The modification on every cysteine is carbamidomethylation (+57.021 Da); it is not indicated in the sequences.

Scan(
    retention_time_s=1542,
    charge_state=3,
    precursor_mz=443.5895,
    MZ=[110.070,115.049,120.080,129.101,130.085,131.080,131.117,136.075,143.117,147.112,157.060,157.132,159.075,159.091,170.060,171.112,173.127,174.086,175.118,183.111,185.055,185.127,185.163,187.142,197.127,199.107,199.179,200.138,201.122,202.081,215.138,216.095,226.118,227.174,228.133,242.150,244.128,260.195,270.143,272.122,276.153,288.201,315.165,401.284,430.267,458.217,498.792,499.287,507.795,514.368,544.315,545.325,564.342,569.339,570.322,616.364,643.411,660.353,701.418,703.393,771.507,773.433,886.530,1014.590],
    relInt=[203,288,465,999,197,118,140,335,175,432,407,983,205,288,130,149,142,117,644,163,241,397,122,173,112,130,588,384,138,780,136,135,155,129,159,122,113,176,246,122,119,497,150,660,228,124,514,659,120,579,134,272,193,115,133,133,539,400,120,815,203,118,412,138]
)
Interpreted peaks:
174.086,a(2)
175.118,y(1)
185.055,b(2)-NH3
202.081,b(2)
288.201,y(2)
315.165,b(3)
401.284,y(3)
498.792,y(8)-H2O++
499.287,y(8)-NH3++
507.795,y(8)++
514.368,y(4)
564.342,y(9)++
643.411,y(5)
771.507,y(6)
886.530,y(7)
1014.590,y(8)
Sequence: SNIQDKELILR 99%
PTMs: none
Molecular formula: C57H101N17O19
Monoisotopic mass: 1327.7460 Da
Mass error: +0.5 ppm
Explained intensity: 35%
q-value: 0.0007

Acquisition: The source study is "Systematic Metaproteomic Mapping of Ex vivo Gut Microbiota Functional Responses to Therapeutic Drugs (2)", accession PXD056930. The study tests how 312 therapeutic compounds affect the metaproteomes of six ex vivo cultured human gut microbiota, looking at functional redundancy and antimicrobial resistance proteins. This deposit holds two label-free runs from the drug-screen plates. Conditions of this sample: organism: human gut metagenome; material: feces (ex vivo cultured gut microbiota). The proteins underwent trypsin digestion. The fragmentation method was HCD, and the measurements were made on Orbitrap Exploris 480.